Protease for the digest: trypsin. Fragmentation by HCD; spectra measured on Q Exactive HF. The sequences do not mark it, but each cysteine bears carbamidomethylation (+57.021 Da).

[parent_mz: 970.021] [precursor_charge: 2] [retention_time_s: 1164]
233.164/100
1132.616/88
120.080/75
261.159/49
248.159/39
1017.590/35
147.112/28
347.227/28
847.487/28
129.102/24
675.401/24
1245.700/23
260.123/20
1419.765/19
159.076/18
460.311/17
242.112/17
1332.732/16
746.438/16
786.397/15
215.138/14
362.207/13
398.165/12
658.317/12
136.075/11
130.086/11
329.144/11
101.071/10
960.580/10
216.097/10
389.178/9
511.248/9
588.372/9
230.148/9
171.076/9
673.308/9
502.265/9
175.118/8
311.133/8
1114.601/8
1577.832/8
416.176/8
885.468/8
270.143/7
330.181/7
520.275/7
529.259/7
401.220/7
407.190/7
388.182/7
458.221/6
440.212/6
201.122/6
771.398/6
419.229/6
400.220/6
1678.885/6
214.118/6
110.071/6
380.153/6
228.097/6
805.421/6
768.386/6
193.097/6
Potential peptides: {"FITGTSSLN(deam)GLTASQIVTK": "99%"}
Mods: deamidation on N9 | Formula: C85H143N21O30 | Calculated mass: 1938.0310 Da | Intensity explained: 78% | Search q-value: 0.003 | Order not shown by the fragments: F1-I2, G10-L11
Identified fragments: 101.07: imm(Q) | 120.08: imm(F) | 129.10: y1-H2O | 130.09: y1-NH3 | 147.11: y1 | 159.08: TG internal | 201.12: SL internal | 215.14: IT internal | 216.10: SQ internal | 230.15: y2-H2O | 233.16: a2 | 242.11: TGT-H2O internal | 248.16: y2 | 260.12: TGT internal | 261.16: b2 | 347.23: y3 | 362.21: b3 | 388.18: TASQ internal | 400.22: ASQI internal | 401.22: b4-H2O | 419.23: b4 | 460.31: y4 | 502.27: b5-H2O | 520.28: b5 | 588.37: y5 | 675.40: y6 | 746.44: y7 | 847.49: y8 | 1017.59: y10 | 1114.60: y11-H2O | 1132.62: y11 | 1245.70: y12 | 1332.73: y13 | 1419.77: y14 | 1577.83: y16 | 1678.89: y17